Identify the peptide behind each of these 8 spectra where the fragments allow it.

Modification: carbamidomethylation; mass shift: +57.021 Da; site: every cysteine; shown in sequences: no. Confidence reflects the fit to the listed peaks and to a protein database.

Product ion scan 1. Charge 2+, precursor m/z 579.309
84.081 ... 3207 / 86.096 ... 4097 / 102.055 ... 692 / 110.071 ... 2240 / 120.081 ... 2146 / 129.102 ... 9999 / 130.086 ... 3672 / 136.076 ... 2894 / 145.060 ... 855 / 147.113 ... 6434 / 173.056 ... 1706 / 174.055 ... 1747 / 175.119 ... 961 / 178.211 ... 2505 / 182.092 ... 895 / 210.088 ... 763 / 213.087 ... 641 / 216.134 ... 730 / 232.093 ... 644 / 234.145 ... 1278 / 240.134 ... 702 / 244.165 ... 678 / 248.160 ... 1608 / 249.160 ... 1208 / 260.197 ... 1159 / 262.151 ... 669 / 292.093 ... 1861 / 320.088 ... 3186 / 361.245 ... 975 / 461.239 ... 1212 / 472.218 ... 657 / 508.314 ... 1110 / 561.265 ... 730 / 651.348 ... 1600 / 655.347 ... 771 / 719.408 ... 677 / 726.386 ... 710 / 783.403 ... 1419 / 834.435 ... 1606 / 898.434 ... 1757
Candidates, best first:
1. KSTAN(+0.98)FFLTK: 0.85
2. KSTANFFLTK isolated at M+1: 0.05
Deamidation and a 13C precursor both add about 1 Da.
Chemical formula: C54H84N12O16; Monoisotopic mass: 1156.6128 Da; Backbone bonds with an ion: 5 of 9
Peak identities, assuming the first:
84.081: imm(K-NH3)
86.096: imm(L/I)
120.081: imm(F)
129.102: y1-H2O+
130.086: y1-NH3+
147.113: y1+
216.134: b2+
248.160: y2+
361.245: y3+
508.314: y4+

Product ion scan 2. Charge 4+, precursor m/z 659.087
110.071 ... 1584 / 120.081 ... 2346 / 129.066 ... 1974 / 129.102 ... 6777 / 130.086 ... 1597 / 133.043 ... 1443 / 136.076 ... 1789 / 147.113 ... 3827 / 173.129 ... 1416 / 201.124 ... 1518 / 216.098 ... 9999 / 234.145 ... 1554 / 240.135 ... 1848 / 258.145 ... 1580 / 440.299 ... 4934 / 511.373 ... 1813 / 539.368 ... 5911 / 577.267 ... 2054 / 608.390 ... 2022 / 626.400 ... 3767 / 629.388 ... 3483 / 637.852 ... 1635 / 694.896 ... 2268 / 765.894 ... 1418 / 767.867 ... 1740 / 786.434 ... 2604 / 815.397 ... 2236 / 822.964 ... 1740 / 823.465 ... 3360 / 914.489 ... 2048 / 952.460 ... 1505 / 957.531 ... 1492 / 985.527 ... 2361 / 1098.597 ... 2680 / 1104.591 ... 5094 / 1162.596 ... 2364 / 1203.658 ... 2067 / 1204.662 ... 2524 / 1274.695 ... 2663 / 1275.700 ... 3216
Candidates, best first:
1. RGLIVSCQALENEPLHSSFIM(+15.99)SK isolated at M+1: 0.99
Chemical formula: C113H186N32O36S2; Monoisotopic mass: 2631.3149 Da; Backbone bonds with an ion: 12 of 22
Peak identities:
110.071: imm(H)
120.081: imm(F)
129.102: y1-H2O+
130.086: y1-NH3+
133.043: imm(C(cam))
147.113: y1+
234.145: y2+
440.299: b4+
511.373: a5+
539.368: b5+
608.390: b6-H2O+
626.400: b6+
767.867: y13++
786.434: b7+
815.397: y7+
914.489: b8+
952.460: y8+
957.531: a9+
985.527: b9+
1098.597: y10-CH4SO+
1162.596: y10+

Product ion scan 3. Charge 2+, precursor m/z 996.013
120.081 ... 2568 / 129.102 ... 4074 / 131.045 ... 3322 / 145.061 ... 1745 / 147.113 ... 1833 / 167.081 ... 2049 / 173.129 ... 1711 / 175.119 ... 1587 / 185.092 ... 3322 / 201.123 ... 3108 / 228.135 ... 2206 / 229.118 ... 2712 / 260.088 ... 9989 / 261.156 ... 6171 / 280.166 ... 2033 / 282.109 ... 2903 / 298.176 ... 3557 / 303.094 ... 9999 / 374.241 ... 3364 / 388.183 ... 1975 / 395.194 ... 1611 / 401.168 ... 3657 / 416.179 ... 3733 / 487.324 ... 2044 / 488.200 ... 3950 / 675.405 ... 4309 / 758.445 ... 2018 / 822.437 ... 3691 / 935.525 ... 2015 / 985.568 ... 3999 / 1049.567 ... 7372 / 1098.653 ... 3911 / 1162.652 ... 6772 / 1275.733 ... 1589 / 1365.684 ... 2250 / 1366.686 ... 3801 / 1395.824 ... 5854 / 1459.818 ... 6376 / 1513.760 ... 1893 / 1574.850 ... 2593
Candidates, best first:
1. (+42.01)-SGDIDPSIINLM(+15.99)STILNK isolated at M+2: 0.90
Chemical formula: C85H145N21O31S; Monoisotopic mass: 1988.0136 Da; Backbone bonds with an ion: 12 of 17
Peak identities:
129.102: y1-H2O+
147.113: y1+
261.156: y2+
280.166: internal PSI-H2O
298.176: internal PSI
374.241: y3+
401.168: internal GDID
487.324: y4+
675.405: y6+
758.445: y7-CH4SO+
822.437: y7+
935.525: y8+
985.568: y9-CH4SO+
1049.567: y9+
1098.653: y10-CH4SO+
1162.652: y10+
1275.733: y11+
1395.824: y13-CH4SO+
1459.818: y13+
1574.850: y14+

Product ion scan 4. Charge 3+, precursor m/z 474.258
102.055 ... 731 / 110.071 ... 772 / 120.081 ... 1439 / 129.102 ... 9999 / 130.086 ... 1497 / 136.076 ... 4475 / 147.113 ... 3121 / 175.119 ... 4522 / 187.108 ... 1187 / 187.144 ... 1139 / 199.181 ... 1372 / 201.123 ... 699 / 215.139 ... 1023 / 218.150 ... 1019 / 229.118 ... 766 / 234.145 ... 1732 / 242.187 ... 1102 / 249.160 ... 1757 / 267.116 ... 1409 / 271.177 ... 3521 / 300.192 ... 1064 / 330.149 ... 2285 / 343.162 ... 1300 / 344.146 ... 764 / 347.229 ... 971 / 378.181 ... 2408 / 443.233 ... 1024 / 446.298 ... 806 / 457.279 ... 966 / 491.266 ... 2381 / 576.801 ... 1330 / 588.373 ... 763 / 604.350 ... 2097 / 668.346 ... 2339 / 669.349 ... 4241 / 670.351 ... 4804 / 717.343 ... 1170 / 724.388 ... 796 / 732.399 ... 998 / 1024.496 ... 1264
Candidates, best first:
1. LDKDTSGVLICAK isolated at M+1: 0.99
Chemical formula: C60H106N16O21S; Monoisotopic mass: 1418.7439 Da; Backbone bonds with an ion: 7 of 12
Peak identities:
129.102: y1-H2O+
130.086: y1-NH3+
147.113: y1+
201.123: a2+
218.150: y2+
229.118: b2+
378.181: y3+
491.266: y4+
604.350: y5+
717.343: b7+

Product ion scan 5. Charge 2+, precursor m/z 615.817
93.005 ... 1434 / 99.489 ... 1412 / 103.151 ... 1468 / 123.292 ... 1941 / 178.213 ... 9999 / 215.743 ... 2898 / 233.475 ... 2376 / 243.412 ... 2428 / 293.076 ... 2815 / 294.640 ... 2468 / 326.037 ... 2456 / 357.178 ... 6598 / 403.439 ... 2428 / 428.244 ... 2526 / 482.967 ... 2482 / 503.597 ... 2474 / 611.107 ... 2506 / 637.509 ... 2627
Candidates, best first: no confident match

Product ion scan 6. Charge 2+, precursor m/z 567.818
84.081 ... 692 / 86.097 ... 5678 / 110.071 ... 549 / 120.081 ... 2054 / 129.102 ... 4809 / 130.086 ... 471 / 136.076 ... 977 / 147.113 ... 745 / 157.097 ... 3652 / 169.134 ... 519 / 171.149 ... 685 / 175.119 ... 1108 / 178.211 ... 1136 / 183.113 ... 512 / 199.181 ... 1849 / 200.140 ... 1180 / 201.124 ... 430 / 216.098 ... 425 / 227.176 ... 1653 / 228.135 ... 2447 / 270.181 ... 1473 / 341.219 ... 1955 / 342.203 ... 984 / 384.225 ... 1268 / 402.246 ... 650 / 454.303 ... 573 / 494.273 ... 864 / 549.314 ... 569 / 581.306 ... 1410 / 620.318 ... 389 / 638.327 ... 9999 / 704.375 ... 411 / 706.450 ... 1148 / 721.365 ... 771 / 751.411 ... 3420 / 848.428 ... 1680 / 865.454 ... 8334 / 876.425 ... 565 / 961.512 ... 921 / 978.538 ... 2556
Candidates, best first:
1. (+42.01)-LINLGSGYVR isolated at M+1: 0.90
Chemical formula: C51H84N14O15; Monoisotopic mass: 1132.6241 Da; Backbone bonds with an ion: 7 of 9
Peak identities:
86.097: imm(L/I)
136.076: imm(Y)
175.119: y1+
200.140: internal IN-CO
228.135: internal IN
341.219: internal INL
494.273: y4+
581.306: y5+
620.318: y6-H2O+
638.327: y6+
751.411: y7+
848.428: y8-NH3+
865.454: y8+
961.512: y9-NH3+
978.538: y9+

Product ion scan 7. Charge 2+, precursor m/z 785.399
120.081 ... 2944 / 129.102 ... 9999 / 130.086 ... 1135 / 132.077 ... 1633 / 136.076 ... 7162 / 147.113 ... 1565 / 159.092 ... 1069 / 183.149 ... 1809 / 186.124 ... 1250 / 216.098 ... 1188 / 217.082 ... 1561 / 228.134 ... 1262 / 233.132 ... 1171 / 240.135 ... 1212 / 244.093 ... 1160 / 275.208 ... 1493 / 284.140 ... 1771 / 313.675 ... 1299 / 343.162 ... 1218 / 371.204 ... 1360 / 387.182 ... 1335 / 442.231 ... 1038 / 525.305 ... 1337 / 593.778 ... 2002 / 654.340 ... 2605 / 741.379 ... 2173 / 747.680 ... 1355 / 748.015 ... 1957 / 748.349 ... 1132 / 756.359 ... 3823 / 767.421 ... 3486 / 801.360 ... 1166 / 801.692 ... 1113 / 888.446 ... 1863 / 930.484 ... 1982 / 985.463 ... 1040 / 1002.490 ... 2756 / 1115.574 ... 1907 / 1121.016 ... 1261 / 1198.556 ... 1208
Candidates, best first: no confident match

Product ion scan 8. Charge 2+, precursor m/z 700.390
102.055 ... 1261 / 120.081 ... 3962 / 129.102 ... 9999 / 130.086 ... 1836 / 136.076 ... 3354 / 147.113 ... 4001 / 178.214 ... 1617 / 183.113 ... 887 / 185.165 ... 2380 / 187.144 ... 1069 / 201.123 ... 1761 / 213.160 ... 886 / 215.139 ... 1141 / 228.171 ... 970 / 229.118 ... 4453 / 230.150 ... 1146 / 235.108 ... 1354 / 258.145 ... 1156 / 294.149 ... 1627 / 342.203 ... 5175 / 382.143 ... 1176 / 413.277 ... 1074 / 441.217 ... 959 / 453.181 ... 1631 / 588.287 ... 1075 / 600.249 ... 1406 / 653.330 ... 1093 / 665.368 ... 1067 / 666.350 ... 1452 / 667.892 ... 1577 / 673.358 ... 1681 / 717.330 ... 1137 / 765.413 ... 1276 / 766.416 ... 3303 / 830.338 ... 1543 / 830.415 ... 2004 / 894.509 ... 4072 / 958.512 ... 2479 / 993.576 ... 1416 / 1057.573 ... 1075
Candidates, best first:
1. LDLVKLEFFM(+15.99)K isolated at M+1: 0.99
Chemical formula: C67H107N13O17S; Monoisotopic mass: 1397.7629 Da; Backbone bonds with an ion: 9 of 10
Peak identities:
102.055: imm(E)
120.081: imm(F)
129.102: y1-H2O+
130.086: y1-NH3+
147.113: y1+
201.123: a2+
229.118: b2+
230.150: y2-CH4SO+
294.149: y2+
342.203: b3+
441.217: y3+
588.287: y4+
653.330: y5-CH4SO+
667.892: p-CH4SO++
717.330: y5+
766.416: y6-CH4SO+
830.415: y6+
894.509: y7-CH4SO+
958.512: y7+
993.576: y8-CH4SO+
1057.573: y8+

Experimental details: Sample from Borreliella burgdorferi.